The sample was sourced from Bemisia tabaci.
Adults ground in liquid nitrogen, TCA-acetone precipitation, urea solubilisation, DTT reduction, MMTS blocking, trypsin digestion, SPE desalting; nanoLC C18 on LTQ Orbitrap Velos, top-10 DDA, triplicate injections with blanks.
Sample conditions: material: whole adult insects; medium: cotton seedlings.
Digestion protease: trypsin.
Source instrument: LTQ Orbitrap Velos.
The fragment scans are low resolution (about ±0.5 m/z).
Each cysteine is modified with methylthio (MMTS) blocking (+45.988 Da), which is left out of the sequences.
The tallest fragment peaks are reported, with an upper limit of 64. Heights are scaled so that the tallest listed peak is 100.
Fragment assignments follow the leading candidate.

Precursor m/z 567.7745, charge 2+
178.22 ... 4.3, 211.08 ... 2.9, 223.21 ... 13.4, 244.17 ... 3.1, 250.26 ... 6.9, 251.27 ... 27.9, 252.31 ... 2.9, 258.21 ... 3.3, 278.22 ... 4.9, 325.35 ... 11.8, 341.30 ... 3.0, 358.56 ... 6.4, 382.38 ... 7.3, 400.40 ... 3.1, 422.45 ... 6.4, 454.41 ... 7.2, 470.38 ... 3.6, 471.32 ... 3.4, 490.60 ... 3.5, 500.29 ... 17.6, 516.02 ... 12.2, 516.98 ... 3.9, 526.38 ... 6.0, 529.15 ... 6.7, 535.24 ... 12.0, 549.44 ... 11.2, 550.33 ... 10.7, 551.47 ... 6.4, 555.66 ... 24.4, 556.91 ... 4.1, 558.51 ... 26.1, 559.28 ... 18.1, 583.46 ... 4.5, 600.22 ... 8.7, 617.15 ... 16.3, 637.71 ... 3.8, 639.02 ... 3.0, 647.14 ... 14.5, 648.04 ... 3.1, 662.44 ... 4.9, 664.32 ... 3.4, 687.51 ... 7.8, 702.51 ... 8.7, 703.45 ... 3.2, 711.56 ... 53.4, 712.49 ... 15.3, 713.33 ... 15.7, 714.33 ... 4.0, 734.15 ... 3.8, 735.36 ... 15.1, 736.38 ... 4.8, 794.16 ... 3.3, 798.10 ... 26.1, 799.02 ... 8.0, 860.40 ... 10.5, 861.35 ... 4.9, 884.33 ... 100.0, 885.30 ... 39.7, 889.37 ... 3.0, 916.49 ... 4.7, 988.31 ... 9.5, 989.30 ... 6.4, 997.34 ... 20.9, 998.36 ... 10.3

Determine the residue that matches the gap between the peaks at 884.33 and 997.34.
A difference of 113.01 is observed; it matches leucine or isoleucine (L/I), residue mass 113.08.

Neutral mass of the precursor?
The neutral mass is 1133.534 Da, from (m/z − 1.00728) × 2.

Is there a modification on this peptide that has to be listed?
Modifications to report: none.

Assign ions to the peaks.
535.24 y(4); 664.32 y(5) +E; 735.36 y(6) +A; 884.33 y(7) +C; 997.34 y(8) +L; 251.27 b(2) +HL; 600.22 b(5) +CAE; 713.33 b(6) +L; 860.40 b(7) +F; 988.31 b(8) +Q; 223.21 a(2); 714.33 b(6) 13C; 736.38 y(6) 13C; 861.35 b(7) 13C; 885.30 y(7) 13C; 989.30 b(8) 13C; 998.36 y(8) 13C

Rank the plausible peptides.
- HLCAELFQK (0.99)

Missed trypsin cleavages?
None were missed.

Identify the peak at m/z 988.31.
The identity of the m/z 988.31 peak is b(8): the first 8 residues (HLCAELFQ), charge 1+.

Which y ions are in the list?
y4, y5, y6, y7 and y8.